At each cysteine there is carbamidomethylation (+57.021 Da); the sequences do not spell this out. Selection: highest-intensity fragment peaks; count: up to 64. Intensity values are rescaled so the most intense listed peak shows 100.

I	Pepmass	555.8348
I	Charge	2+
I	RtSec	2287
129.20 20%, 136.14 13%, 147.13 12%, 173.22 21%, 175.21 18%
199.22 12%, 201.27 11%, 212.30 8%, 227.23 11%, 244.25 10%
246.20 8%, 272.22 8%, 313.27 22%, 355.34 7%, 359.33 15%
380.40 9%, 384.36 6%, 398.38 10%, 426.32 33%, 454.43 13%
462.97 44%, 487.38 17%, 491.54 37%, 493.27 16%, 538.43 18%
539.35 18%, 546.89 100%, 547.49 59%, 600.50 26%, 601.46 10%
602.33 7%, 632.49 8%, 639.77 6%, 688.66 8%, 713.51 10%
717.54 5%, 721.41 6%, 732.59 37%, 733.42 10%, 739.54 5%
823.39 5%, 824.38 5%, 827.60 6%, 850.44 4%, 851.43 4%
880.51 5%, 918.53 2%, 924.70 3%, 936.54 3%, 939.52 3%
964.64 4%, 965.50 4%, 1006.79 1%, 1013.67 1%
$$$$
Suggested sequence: EGPNLLKLAR, almost certain, 99%
Mods: none
Theoretical neutral mass: 1109.6557 Da
Matched intensity: 43%
Bonds covered: 9 of 9
Residues whose order the peaks leave open: none
Peak annotations:
175.21,y1
246.20,y2
359.33,y3
487.38,y4
600.50,y5
713.51,y6
827.60,y7
924.70,y8
462.97,y8++
491.54,y9++
398.38,b4
936.54,b9
964.64,y9-NH3
493.27,b5-H2O
918.53,b9-H2O
546.89,precursor-H2O++
601.46,y5 iso1

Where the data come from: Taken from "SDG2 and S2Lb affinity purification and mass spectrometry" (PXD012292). Organism: Arabidopsis thaliana. Recorded for this sample: material: seedlings; time: 10 days old. The digesting enzyme was trypsin. MS/MS acquired on Orbitrap Fusion. Fragments were measured at unit resolution, so match them within 0.5 m/z.